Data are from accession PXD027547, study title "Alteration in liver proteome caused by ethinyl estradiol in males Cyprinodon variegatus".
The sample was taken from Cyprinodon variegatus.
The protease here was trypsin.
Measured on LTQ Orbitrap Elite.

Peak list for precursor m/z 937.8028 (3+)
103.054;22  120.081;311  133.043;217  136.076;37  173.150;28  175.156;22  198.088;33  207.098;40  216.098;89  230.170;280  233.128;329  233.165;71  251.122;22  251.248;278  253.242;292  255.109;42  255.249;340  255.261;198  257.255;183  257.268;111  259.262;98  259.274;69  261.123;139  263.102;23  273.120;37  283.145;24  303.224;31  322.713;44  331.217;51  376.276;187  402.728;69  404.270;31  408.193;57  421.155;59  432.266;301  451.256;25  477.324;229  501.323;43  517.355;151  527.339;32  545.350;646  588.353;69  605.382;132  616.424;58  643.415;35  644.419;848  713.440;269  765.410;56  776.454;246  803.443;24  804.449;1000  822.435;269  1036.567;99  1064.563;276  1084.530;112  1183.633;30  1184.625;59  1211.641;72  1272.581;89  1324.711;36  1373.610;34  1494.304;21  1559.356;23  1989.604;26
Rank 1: [TMT6plex]-TTIVC[Carbamidomethyl]PYFINTGMFDGC[Carbamidomethyl]QTK[TMT6plex], near certain
Theoretical neutral mass: 2810.3847 Da
Precursor error: +0.7 ppm
Explained intensity: 73%
Bonds covered: 15 of 19
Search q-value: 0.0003
From protein: Short chain dehydrogenase/reductase family 16C, member 5a (A0A3Q2DGL0)
Species: Cyprinodon variegatus
Stretches of unproven order: P6-Y7, N10-T11, G12-M13, F14-D15
Peak annotations:
103.054;22 [unknown]  120.081;311 [imm F]  133.043;217 [imm C(cam)]  136.076;37 [imm Y]  173.150;28 [unknown]  175.156;22 [unknown]  198.088;33 [internal-NT-H2O]  207.098;40 [unknown]  216.098;89 [internal-NT]  230.170;280 [whole tag]  233.128;329 [internal-PY-CO]  233.165;71 [unknown]  251.122;22 [unknown]  251.248;278 [unknown]  253.242;292 [unknown]  255.109;42 [internal-NTG-H2O]  255.249;340 [unknown]  255.261;198 [unknown]  257.255;183 [unknown]  257.268;111 [unknown]  259.262;98 [unknown]  259.274;69 [unknown]  261.123;139 [internal-PY]  263.102;23 [internal-FD]  273.120;37 [internal-NTG]  283.145;24 [unknown]  303.224;31 [a1]  322.713;44 [unknown]  331.217;51 [b1]  376.276;187 [y1]  402.728;69 [unknown]  404.270;31 [a2]  408.193;57 [internal-PYF]  421.155;59 [internal-C[Carbamidomethyl]PY]  432.266;301 [b2]  451.256;25 [unknown]  477.324;229 [y2]  501.323;43 [unknown]  517.355;151 [a3]  527.339;32 [b3-H2O]  545.350;646 [b3]  588.353;69 [y3-NH3]  605.382;132 [y3]  616.424;58 [a4]  643.415;35 [unknown]  644.419;848 [b4]  713.440;269 [unknown]  765.410;56 [y4]  776.454;246 [a5]  803.443;24 [unknown]  804.449;1000 [b5]  822.435;269 [y5]  1036.567;99 [a7]  1064.563;276 [b7]  1084.530;112 [y7]  1183.633;30 [a8]  1184.625;59 [unknown]  1211.641;72 [b8]  1272.581;89 [y9]  1324.711;36 [b9]  1373.610;34 [unknown]  1494.304;21 [unknown]  1559.356;23 [unknown]  1989.604;26 [unknown]